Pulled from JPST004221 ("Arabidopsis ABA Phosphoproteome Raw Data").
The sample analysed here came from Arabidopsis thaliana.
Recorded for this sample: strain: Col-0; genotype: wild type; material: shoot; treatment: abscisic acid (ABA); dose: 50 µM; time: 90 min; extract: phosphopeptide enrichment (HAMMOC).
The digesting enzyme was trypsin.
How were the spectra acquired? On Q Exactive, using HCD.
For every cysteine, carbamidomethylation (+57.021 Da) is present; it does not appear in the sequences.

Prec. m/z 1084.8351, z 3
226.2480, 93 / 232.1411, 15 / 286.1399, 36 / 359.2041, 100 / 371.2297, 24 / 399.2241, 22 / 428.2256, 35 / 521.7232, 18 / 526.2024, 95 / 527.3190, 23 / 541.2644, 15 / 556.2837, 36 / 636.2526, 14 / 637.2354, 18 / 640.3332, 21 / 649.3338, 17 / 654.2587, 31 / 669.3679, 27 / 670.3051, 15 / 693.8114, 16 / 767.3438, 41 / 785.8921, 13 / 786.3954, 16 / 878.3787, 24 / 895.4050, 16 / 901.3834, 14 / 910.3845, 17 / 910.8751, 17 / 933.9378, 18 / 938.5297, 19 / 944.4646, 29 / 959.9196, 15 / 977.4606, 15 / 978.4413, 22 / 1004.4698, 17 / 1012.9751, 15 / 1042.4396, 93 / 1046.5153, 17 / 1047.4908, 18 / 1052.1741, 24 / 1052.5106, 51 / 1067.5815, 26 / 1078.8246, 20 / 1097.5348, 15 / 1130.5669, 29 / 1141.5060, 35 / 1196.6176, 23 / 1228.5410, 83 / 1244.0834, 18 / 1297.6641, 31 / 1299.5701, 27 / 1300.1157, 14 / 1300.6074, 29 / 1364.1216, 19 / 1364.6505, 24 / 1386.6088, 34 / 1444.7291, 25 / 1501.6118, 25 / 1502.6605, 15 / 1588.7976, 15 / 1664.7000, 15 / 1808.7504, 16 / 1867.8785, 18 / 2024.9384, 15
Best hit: LGDLKPSNLEETFGSYDSASVM(ox)QLQS(ph)PSR (confidence 0.80); or LGDLKPSNLEETFGSYDSASVM(ox)QLQSPS(ph)R (confidence 0.15)
The doubt is over which residue is modified.
Neutral mass: 3251.483 Da
Fragment matches (first sequence):
359.2041	y3
526.2024	y4
654.2587	y5
767.3438	y6
895.4050	y7
1042.4396	y8
521.7232	y8++
1141.5060	y9
1228.5410	y10
1299.5701	y11
1386.6088	y12
693.8114	y12++
1664.7000	y14
1808.7504	y16
286.1399	b3
399.2241	b4
527.3190	b5
938.5297	b9
1067.5815	b10
1196.6176	b11
1297.6641	b12
649.3338	b12++
1444.7291	b13
1588.7976	b15
933.9378	b17++
977.4606	b18++
2024.9384	b19
1012.9751	b19++
1300.1157	b24++
428.2256	y4-H3PO4
556.2837	y5-H3PO4
636.2526	y5-H2O
637.2354	y5-NH3
669.3679	y6-H3PO4
878.3787	y7-NH3
944.4646	y8-H3PO4
978.4413	y8-CH4SO
1130.5669	y10-H3PO4
640.3332	b12-H2O++
785.8921	b15-H2O++
1004.4698	b19-NH3++
1047.4908	b20-H2O++
371.2297	a4
1052.1741	prec-H3PO4+++
1078.8246	prec-H2O+++
541.2644	internal PSNLE
670.3051	internal PSNLEE
786.3954	b15-H2O++ M+1
1052.5106	prec-H3PO4+++ M+1
1300.6074	b24++ M+1